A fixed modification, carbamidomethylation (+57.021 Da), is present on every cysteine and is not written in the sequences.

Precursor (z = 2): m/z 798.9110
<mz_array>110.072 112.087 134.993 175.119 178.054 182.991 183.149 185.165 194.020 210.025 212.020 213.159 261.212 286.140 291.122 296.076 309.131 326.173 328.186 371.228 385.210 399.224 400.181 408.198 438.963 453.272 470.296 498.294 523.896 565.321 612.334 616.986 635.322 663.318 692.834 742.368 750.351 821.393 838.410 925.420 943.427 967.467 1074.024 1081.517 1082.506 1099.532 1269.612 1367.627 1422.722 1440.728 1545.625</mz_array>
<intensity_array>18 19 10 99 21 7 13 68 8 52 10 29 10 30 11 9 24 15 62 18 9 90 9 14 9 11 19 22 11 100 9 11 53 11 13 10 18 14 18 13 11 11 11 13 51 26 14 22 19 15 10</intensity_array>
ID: LVDAVNFASDAYRR
Est. probability: 99%
Precursor error: +1.2 ppm
Explained intensity: 70%
Bond coverage: 9 of 13
From protein: Uncharacterized protein (LtaPh_2719700, A0A640KKQ5)
Measured neutral mass: 1595.807 Da
Order not fixed by the main ion series: A8-D10, A11-R13
Interpreted peaks: 112.09 is immonium R-NH3, 175.12 is y1, 185.17 is a2, 213.16 is b2, 286.14 is int. VDA, 328.19 is b3, 371.23 is a4, 385.21 is int. VDAV, 399.22 is b4, 400.18 is int. DAVN, 470.30 is a5, 498.29 is b5, 565.32 is y4, 612.33 is b6, 635.32 is y11++, 663.32 is y5-NH3, 692.83 is y12++, 742.37 is y13++, 750.35 is y6-NH3, 821.39 is y7-NH3, 838.41 is y7, 967.47 is y8-H2O, 1081.52 is y9-H2O, 1082.51 is y9-NH3, 1099.53 is y9, 1367.63 is y12-NH3

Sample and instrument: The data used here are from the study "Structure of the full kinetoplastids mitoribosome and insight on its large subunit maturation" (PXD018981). The study covers Leishmania tarentolae and Trypanosoma cruzi cruzi. Peptides were produced with trypsin as the protease. Fragmentation by HCD; spectra measured on Q Exactive.